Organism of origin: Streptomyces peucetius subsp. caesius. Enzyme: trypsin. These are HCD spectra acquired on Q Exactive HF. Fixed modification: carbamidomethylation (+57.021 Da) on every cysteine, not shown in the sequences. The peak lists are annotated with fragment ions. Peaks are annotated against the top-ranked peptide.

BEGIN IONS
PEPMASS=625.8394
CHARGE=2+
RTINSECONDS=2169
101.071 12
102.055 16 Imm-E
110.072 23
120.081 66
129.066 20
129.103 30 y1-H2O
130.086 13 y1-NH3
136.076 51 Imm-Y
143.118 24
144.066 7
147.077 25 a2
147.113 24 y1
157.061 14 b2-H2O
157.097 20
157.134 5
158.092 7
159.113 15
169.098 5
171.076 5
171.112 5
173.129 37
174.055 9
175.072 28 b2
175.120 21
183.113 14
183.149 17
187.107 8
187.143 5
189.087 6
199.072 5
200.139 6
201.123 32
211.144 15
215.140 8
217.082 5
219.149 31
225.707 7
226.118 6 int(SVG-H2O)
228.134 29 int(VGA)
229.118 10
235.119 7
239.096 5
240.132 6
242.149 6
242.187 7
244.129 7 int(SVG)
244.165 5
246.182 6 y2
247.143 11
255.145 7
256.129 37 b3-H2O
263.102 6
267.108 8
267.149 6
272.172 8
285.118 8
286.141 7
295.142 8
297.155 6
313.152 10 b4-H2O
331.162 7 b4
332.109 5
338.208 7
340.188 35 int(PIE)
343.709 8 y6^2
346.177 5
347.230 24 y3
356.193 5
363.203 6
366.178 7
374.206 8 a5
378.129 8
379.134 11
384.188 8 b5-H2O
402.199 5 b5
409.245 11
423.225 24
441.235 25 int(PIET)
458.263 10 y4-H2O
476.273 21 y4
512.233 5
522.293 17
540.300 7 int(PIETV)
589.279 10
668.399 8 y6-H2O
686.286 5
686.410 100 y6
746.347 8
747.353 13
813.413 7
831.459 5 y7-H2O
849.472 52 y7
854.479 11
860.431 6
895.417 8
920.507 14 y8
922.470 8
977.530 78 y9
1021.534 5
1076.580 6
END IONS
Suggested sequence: SSVGAYPIETVK
Assignment confidence: confident
Chemical formula: C56H91N13O19
Theoretical neutral mass: 1249.6554 Da
Error: +7.1 ppm
Matched intensity: 48%
Backbone bonds with an ion: 9 of 11
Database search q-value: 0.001
Protein: Pyruvate kinase (pyk, A0ABY6IF33)
Location: 312-323
Order not fixed by the main ion series: P7-I8